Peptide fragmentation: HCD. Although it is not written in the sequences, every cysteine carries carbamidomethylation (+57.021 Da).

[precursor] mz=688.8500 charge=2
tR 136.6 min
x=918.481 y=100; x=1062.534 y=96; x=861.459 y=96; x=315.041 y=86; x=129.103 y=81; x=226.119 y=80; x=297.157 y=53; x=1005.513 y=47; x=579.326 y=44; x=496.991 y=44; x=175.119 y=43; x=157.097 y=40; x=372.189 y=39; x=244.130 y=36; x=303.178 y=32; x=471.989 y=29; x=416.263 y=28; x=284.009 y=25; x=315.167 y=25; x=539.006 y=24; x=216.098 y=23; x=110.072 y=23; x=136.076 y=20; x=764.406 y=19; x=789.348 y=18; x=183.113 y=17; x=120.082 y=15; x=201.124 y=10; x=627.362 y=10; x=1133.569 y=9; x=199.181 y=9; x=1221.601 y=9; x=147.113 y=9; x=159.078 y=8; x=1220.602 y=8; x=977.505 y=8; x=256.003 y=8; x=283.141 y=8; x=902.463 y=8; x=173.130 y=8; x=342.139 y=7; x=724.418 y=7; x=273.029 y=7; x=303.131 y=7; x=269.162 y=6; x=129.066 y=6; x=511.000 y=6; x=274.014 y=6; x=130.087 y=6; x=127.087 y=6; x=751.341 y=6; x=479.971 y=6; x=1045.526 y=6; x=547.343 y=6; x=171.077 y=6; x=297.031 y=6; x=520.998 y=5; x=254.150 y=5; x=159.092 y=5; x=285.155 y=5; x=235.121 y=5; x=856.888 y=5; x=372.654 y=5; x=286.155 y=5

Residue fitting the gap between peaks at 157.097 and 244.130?
The peaks are 87.033 apart, matching serine (S) with residue mass 87.032.

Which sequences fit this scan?
(+43.01)-LSAGSGPGQYLQR
Probability correct: 99%

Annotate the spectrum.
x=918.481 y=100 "y8+"; x=1062.534 y=96 "y10+"; x=861.459 y=96 "y7+"; x=315.041 y=86 "unknown"; x=129.103 y=81 "a1+"; x=226.119 y=80 "b2-H2O+"; x=297.157 y=53 "b3-H2O+"; x=1005.513 y=47 "y9+"; x=579.326 y=44 "y4+"; x=496.991 y=44 "unknown"; x=175.119 y=43 "y1+"; x=157.097 y=40 "b1+"; x=372.189 y=39 "b4+"; x=244.130 y=36 "b2+"; x=303.178 y=32 "y2+"; x=471.989 y=29 "unknown"; x=416.263 y=28 "y3+"; x=284.009 y=25 "unknown"; x=315.167 y=25 "b3+"; x=539.006 y=24 "unknown"; x=216.098 y=23 "internal SAG"; x=110.072 y=23 "unknown"; x=136.076 y=20 "imm(Y)"; x=764.406 y=19 "y6+"; x=789.348 y=18 "unknown"; x=183.113 y=17 "unknown"; x=120.082 y=15 "unknown"; x=201.124 y=10 "unknown"; x=627.362 y=10 "unknown"; x=1133.569 y=9 "y11+"; x=199.181 y=9 "unknown"; x=1221.601 y=9 "y12+ isotope"; x=147.113 y=9 "unknown"; x=159.078 y=8 "internal SA"; x=1220.602 y=8 "y12+"; x=977.505 y=8 "unknown"; x=256.003 y=8 "unknown"; x=283.141 y=8 "internal PGQ"; x=902.463 y=8 "unknown"; x=173.130 y=8 "unknown"; x=342.139 y=7 "unknown"; x=724.418 y=7 "unknown"; x=273.029 y=7 "unknown"; x=303.131 y=7 "internal SAGS"; x=269.162 y=6 "unknown"; x=129.066 y=6 "internal AG"; x=511.000 y=6 "unknown"; x=274.014 y=6 "unknown"; x=130.087 y=6 "unknown"; x=127.087 y=6 "unknown"; x=751.341 y=6 "unknown"; x=479.971 y=6 "unknown"; x=1045.526 y=6 "unknown"; x=547.343 y=6 "unknown"; x=171.077 y=6 "unknown"; x=297.031 y=6 "unknown"; x=520.998 y=5 "unknown"; x=254.150 y=5 "unknown"; x=159.092 y=5 "unknown"; x=285.155 y=5 "unknown"; x=235.121 y=5 "unknown"; x=856.888 y=5 "unknown"; x=372.654 y=5 "unknown"; x=286.155 y=5 "y2-NH3+"

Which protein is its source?
Carnitine O-palmitoyltransferase 2, mitochondrial (CPT2, P23786), residues 25 to 37.